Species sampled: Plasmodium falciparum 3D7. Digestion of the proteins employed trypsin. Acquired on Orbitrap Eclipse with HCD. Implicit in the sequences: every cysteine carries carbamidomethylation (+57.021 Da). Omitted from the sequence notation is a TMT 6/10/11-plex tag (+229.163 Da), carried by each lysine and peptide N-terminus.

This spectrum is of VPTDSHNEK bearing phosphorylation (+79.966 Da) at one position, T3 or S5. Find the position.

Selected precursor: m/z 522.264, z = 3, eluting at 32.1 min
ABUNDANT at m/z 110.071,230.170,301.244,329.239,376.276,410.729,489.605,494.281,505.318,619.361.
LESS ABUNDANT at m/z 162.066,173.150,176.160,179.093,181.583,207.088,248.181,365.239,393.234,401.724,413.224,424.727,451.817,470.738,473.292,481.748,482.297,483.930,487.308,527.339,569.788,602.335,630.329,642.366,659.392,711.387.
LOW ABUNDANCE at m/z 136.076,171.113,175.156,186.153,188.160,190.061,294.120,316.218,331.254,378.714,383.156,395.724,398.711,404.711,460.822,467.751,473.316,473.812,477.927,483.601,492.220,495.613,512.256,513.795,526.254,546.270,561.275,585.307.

The site is S5, and the peptide is written VPTDS[Phospho]HNEK. Fits S5, not T3: b3 at 527.339 and b4 at 642.366.

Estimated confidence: 99%
Identified fragments: 110.07: H immonium; 230.17: cleaved tag; 301.24: a1; 329.24: b1; 376.28: y1; 378.71: y4(2+); 413.22: y5-H3PO4(2+); 424.73: b6-H3PO4(2+); 470.74: y6-H3PO4(2+); 481.75: b7-H3PO4(2+); 487.31: y2-H2O; 489.61: precursor-H3PO4(3+); 505.32: y2; 527.34: b3; 546.27: b8-H3PO4(2+); 569.79: y8-H3PO4(2+); 602.34: y3-NH3; 619.36: y3; 642.37: b4; 711.39: b5-H3PO4